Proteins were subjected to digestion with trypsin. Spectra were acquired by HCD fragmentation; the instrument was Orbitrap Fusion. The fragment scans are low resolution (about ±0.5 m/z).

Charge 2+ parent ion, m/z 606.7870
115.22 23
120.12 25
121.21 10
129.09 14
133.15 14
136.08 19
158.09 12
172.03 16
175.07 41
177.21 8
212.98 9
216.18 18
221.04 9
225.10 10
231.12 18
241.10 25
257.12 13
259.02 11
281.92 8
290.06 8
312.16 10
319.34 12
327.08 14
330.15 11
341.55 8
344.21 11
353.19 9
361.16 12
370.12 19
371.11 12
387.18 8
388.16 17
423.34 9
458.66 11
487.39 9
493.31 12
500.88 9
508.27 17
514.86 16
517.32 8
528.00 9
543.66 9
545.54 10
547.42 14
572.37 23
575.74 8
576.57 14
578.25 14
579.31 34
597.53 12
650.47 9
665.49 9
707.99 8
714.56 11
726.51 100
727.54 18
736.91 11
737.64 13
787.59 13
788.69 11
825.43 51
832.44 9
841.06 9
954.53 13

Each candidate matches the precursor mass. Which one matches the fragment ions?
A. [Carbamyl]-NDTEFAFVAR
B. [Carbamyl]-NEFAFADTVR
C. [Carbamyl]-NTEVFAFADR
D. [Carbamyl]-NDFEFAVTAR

[Carbamyl]-NTEVFAFADR, candidate C.

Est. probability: 90%
Annotation: 120.12 -> imm. F; 158.09 -> b1; 175.07 -> y1; 231.12 -> a2; 241.10 -> b2-H2O; 259.02 -> b2; 281.92 -> y5-NH3++; 290.06 -> y2; 344.21 -> y3-NH3; 361.16 -> y3; 370.12 -> b3-H2O; 388.16 -> b3; 508.27 -> y4; 579.31 -> y5; 726.51 -> y6; 727.54 -> y6 13C; 825.43 -> y7; 954.53 -> y8